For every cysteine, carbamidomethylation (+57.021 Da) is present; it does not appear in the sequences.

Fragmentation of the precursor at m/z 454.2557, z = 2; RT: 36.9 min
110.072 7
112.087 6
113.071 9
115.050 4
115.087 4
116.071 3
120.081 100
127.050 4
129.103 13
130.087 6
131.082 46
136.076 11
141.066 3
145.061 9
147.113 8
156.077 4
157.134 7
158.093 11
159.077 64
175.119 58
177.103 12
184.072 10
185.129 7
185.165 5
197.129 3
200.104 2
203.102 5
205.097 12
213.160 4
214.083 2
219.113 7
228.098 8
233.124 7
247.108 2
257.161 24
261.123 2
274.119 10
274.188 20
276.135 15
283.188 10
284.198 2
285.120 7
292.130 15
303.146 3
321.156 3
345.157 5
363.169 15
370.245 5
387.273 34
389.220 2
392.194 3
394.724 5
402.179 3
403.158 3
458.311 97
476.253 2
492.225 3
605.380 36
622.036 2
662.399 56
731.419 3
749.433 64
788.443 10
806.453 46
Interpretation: TGSGFAIVR
Probability: 0.99
Molecular formula: C40H66N12O12 | Calculated monoisotopic mass: 906.4923 Da | Precursor error: +5.0 ppm | Matched intensity: 86% | Order taken from the database: none
Matched peaks: F immonium at 120.081, y4 at 458.311, b2 at 159.077, y7 at 749.433, y1 at 175.119, y6 at 662.399, y8 at 806.453, a2 at 131.082, y5 at 605.380, y3 at 387.273, y2-17 at 257.161, y2 at 274.188, internal GFA at 276.135, internal SGFA at 363.169, internal SGF at 292.130, internal GF at 205.097, internal GF-28 at 177.103, y1-17 at 158.093, y8-18 at 788.443, internal SGF-18 at 274.119, internal GS at 145.061, b3-18 at 228.098, internal FA at 219.113, b4-18 at 285.120, internal AI at 185.129, internal AI-28 at 157.134, R-17 immonium at 112.087, y8-18^2+ at 394.724, y3-17 at 370.245, internal IV-28 at 185.165, internal IV at 213.160, internal GS-18 at 127.050, b2-18 at 141.066, y7-18 at 731.419, internal GFAI at 389.220, internal AIV at 284.198

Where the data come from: Proteins were digested with trypsin. Spectrometer: Q Exactive.